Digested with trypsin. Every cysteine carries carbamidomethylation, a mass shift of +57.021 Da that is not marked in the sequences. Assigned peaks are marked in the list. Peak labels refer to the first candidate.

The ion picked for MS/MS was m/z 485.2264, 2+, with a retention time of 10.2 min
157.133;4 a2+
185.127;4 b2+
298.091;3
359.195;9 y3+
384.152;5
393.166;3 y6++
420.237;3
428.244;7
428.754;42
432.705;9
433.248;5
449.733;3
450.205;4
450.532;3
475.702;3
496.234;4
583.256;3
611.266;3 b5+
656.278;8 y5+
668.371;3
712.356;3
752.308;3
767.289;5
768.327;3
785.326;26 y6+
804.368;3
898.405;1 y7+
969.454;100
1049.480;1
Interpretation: ALECHPDK
Probability correct: 0.99
Explained intensity: 21%
Cleavages seen: 4 of 7
Residues the ladder does not order: C4-H5, P6-K8